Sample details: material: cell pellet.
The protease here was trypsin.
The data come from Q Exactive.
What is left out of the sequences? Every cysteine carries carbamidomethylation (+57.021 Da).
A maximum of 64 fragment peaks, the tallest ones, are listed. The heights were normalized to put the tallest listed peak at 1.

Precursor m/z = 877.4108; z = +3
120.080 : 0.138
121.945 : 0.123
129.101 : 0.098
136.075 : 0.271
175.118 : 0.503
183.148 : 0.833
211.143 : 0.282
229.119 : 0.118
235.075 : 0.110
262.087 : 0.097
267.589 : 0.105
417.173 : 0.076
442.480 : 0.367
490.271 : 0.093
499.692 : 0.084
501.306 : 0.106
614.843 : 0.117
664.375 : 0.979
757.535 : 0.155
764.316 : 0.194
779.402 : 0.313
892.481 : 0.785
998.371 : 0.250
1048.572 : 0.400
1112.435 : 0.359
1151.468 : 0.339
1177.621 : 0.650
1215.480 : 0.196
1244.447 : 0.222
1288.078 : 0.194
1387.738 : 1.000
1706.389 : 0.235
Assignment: FRSDEESM(+15.99)NMPLEGVIDYVVQR (99%)
PTMs: oxidation on M8 | Mass error: -1.8 ppm | Intensity explained: 76% | Bonds covered: 11 of 21 | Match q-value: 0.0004 | Observed mass: 2629.211 Da
Identified fragments:
y(1) +R	175.118
y(4) +VVQ	501.306
y(5) +Y	664.375
y(6) +D	779.402
y(7) +I	892.481
y(9) +GV	1048.572
y(10) +E	1177.621
y(12) +PL	1387.738
b(6)	764.316
b(8) +SM(+15.99)	998.371
b(8)^2	499.692
b(9) +N	1112.435
b(7)-H2O^2	417.173
int(PL-CO)	183.148
int(PL)	211.143
int(ID)	229.119
int(SM(+15.99))	235.075
Imm-F	120.080
Imm-Y	136.075